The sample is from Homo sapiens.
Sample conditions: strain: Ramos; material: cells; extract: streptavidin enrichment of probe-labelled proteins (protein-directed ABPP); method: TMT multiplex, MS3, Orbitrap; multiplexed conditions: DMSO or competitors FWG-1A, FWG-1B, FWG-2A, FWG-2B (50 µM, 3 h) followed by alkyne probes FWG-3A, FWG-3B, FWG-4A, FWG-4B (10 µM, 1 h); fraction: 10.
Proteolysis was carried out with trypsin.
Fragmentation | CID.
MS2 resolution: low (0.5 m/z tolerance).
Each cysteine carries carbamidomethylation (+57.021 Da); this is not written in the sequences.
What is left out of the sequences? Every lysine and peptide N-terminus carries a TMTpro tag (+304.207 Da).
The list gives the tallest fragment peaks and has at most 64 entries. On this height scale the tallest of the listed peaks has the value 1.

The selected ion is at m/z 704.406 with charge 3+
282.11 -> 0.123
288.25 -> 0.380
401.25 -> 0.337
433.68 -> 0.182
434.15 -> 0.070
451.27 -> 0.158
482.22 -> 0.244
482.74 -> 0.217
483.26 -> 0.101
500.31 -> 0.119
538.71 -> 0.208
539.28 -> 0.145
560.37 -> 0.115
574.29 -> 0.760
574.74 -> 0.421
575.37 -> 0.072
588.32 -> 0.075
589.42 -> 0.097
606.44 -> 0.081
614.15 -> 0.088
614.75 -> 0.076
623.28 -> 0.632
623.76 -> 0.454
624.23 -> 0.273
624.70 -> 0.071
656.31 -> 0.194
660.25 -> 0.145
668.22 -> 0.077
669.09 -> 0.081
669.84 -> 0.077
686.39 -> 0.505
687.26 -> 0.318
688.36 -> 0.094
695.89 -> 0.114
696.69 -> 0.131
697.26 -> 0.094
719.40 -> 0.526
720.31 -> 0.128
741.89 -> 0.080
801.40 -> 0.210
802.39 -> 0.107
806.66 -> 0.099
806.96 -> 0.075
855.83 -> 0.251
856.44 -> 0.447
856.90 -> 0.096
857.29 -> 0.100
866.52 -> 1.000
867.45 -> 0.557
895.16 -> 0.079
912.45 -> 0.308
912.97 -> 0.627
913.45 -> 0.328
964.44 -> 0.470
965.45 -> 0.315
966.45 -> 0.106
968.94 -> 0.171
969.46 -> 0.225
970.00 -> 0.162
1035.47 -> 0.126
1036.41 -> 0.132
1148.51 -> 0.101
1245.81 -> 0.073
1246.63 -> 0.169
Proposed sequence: LTSIFPIAYDGEVLLR
Estimated confidence: 0.99
Modified residues: only the fixed ones; Matched intensity: 61%; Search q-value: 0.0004; From protein: E3 ubiquitin-protein ligase MYCBP2 (MYCBP2, O75592); Observed mass: 2110.196 Da; Order not fixed by the main ion series: L1-S3
Marked peaks: {"288.25": "y2", "401.25": "y3", "482.74": "y8 2+", "500.31": "y4", "574.29": "b8 2+", "574.74": "y10 2+", "588.32": "b3-H2O", "606.44": "b3", "623.28": "y11 2+", "656.31": "b9 2+", "686.39": "y6", "697.26": "y12 2+", "719.40": "b4", "720.31": "b4 isotope", "741.89": "b11 2+", "801.40": "y7", "802.39": "y7 isotope", "806.66": "b12 2+", "856.44": "b13 2+", "866.52": "b5", "867.45": "b5 isotope", "912.97": "b14 2+", "964.44": "y8", "965.45": "y8 isotope", "968.94": "b15 2+", "1035.47": "y9", "1148.51": "y10", "1245.81": "y11"}